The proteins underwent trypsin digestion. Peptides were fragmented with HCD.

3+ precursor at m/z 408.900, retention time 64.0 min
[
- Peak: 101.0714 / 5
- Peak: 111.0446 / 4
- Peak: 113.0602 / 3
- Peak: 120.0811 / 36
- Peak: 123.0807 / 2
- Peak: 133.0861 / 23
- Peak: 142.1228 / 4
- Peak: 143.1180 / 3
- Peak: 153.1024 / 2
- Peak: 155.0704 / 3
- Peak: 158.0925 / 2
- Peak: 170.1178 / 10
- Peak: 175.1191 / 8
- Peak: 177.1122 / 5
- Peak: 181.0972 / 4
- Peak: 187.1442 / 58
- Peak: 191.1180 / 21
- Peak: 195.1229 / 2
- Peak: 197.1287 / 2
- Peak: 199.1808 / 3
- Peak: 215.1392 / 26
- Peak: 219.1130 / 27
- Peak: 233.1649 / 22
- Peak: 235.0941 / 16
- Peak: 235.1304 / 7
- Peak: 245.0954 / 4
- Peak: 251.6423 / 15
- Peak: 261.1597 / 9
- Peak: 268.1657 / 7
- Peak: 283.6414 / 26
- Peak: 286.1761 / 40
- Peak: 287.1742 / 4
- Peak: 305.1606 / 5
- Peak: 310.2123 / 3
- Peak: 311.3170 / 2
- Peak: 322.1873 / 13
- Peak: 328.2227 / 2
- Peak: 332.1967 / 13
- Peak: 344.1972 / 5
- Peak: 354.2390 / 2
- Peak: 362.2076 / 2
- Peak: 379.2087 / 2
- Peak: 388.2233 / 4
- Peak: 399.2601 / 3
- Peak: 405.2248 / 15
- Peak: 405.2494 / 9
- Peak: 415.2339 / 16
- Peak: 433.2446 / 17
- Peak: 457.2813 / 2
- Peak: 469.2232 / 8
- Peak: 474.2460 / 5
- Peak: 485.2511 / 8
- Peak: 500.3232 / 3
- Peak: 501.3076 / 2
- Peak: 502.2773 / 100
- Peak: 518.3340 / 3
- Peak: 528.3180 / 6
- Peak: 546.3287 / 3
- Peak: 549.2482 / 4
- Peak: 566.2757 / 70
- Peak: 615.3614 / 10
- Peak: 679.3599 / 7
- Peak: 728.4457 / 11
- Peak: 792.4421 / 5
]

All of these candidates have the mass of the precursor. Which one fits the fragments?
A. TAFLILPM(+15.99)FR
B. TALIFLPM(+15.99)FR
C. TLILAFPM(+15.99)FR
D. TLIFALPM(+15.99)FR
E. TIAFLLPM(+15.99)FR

Candidate E, TIAFLLPM(+15.99)FR.

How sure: 99%
Explained peaks: 120.08 immonium F, 158.09 y1-NH3, 175.12 y1, 187.14 a2, 191.12 internal AF-CO, 197.13 b2-H2O, 215.14 b2, 219.11 internal AF, 233.16 internal FL-CO, 245.10 internal PM(+15.99), 251.64 y4-CH4SO^2+, 261.16 internal FL, 268.17 b3-H2O, 283.64 y4^2+, 286.18 b3, 305.16 y2-NH3, 322.19 y2, 332.20 internal IAF, 405.22 y3-CH4SO, 405.25 a4, 415.23 b4-H2O, 433.24 b4, 469.22 y3, 502.28 y4-CH4SO, 518.33 a5, 528.32 b5-H2O, 546.33 b5, 549.25 y4-NH3, 566.28 y4, 615.36 y5-CH4SO, 679.36 y5, 728.45 y6-CH4SO, 792.44 y6